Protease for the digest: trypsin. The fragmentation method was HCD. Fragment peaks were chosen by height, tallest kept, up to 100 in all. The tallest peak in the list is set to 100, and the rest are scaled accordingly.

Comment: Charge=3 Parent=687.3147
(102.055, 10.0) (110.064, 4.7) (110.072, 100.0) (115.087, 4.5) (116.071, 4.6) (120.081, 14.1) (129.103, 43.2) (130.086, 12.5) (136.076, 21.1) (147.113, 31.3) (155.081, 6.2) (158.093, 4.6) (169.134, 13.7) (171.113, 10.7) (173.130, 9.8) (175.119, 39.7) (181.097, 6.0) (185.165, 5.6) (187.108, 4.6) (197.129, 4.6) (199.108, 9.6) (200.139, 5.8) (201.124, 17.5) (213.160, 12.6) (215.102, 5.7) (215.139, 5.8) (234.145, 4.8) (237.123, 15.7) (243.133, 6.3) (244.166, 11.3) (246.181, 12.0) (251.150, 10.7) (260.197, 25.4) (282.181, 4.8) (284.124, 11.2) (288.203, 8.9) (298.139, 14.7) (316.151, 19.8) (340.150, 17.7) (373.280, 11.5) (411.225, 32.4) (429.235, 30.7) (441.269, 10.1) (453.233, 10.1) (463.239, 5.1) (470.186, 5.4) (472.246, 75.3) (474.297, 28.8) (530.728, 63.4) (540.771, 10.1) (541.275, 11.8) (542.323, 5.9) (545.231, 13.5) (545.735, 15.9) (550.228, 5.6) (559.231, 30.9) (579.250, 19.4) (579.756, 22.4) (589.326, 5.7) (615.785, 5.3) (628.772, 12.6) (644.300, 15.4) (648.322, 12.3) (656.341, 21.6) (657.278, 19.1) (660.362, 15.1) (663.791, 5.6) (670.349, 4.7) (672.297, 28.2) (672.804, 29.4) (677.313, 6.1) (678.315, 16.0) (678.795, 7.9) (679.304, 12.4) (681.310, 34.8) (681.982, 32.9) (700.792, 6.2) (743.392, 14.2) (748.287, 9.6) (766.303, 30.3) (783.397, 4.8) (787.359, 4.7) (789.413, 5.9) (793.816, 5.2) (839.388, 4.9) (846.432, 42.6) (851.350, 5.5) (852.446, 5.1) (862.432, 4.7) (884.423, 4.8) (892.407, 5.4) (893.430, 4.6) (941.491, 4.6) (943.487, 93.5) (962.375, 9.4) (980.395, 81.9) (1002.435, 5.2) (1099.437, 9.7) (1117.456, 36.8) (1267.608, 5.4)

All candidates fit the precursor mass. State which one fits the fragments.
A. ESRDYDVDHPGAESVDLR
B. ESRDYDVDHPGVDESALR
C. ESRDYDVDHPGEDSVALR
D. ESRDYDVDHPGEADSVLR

Answer: D

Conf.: 99%
Explained peaks:
- a1, 102.055
- H immonium, 110.072
- Y immonium, 136.076
- internal PG, 155.081
- y1-NH3, 158.093
- y1, 175.119
- internal VL-CO, 185.165
- internal SV, 187.108
- internal VL, 213.160
- internal DV, 215.102
- internal PGE, 284.124
- y2, 288.203
- y9-H2O 2+, 463.239
- internal PGEAD, 470.186
- y9 2+, 472.246
- y4, 474.297
- y10 2+, 540.771
- y10 2+ isotope, 541.275
- b9-H2O 2+, 550.228
- b9 2+, 559.231
- y5, 589.326
- y17 3+, 644.300
- y6, 660.362
- precursor-H2O 3+, 681.310
- b12 2+, 700.792
- b6-H2O, 748.287
- b6, 766.303
- y7, 789.413
- b14 2+, 793.816
- y8, 846.432
- y9, 943.487
- b8-H2O, 962.375
- b8, 980.395
- b9-H2O, 1099.437
- b9, 1117.456